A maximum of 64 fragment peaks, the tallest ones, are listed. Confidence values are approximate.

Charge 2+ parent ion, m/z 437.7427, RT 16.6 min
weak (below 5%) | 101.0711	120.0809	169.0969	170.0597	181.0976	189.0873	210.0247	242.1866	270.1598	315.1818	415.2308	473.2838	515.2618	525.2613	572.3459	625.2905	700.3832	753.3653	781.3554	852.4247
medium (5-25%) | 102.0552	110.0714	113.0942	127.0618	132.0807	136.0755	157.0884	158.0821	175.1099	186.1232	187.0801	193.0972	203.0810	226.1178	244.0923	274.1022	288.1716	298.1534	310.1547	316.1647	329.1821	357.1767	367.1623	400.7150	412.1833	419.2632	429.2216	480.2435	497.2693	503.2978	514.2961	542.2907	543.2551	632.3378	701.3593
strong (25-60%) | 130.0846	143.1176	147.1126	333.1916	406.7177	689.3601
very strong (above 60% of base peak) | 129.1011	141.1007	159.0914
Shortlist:
  [Carbamidomethyl]-KGEGIWK (prob. 80%)
  K[Carbamidomethyl]GEGIWK (prob. 10%)
The peaks do not settle the modification site.
Source protein: Protein C3orf33 (C3orf33, Q6P1S2)
Protein positions: 211-217
Neutral mass: 873.471 Da
Peak assignments (top candidate):
- 159.0914: imm. W
- 129.1011: y(1)-18
- 130.0846: y(1)-17
- 147.1126: y(1)
- 689.3601: y(6)
- 333.1916: y(2)
- 186.1232: b(1)
- 514.2961: a(5)
- 542.2907: b(5)
- 357.1767: internal GEGI
- 316.1647: y(2)-17
- 244.0923: internal GEG
- 102.0552: imm. E
- 503.2978: y(4)
- 226.1178: b(2)-17
- 632.3378: y(5)
- 412.1833: b(4)-17
- 525.2613: b(5)-17
- 315.1818: y(2)-18

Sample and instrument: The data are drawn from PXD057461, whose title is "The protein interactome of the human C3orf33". The sample was sourced from Homo sapiens. Sample conditions: strain: U2OS; material: cells; genotype: stable expression of 3xFlag-tagged C3orf33; treatment: anti-Flag affinity purification; medium: DMEM high glucose with 10% FBS; extract: anti-Flag bead eluate (3xFlag peptide competition). The enzyme used for digestion was trypsin. Tandem mass spectra were obtained on Q Exactive.